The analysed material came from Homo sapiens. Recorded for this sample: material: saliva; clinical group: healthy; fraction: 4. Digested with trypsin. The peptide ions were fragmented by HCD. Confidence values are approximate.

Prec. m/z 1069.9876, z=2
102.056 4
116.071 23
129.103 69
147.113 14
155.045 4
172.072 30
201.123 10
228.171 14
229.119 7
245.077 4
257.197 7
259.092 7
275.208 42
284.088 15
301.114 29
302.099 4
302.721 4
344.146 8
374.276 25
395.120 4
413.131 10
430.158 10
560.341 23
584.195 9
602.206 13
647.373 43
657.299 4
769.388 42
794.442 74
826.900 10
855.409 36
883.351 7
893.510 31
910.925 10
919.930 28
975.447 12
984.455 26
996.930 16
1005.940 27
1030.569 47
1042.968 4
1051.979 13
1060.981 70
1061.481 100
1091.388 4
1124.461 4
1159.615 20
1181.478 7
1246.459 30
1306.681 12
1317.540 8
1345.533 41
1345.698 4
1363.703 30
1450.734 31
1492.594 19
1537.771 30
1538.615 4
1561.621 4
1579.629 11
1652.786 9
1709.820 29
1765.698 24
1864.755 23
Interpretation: GNEEGDSSGFEHVFSGEVKK (prob. 99%)
PTMs: none; Theoretical neutral mass: 2137.9552 Da; Source protein: Uridylate-specific endoribonuclease (ENDOU, P21128); Residues: 274-293; Neutral mass: 2137.961 Da
Fragment annotation: 147.11 y1+; 275.21 y2+; 374.28 y3+; 560.34 y5+; 647.37 y6+; 794.44 y7+; 893.51 y8+; 1030.57 y9+; 1159.62 y10+; 1306.68 y11+; 1363.70 y12+; 1450.73 y13+; 1537.77 y14+; 769.39 y14++; 1652.79 y15+; 826.90 y15++; 1709.82 y16+; 855.41 y16++; 919.93 y17++; 984.46 y18++; 172.07 b2+; 301.11 b3+; 430.16 b4+; 602.21 b6+; 1246.46 b12+; 1345.53 b13+; 1492.59 b14+; 1579.63 b15+; 1765.70 b17+; 883.35 b17++; 1864.76 b18+; 996.93 b19++; 129.10 y1-H2O+; 257.20 y2-H2O+; 1345.70 y12-H2O+; 910.93 y17-H2O++; 975.45 y18-H2O++; 155.05 b2-NH3+; 284.09 b3-NH3+; 413.13 b4-NH3+; 584.20 b6-H2O+; 1091.39 b11-H2O+; 1561.62 b15-H2O+; 1317.54 a13+; 1060.98 precursor-H2O++; 1061.48 precursor-NH3++; 201.12 int EV-CO; 228.17 int VK; 229.12 int EV; 259.09 int EE; 302.10 int EGD; 102.06 Imm-E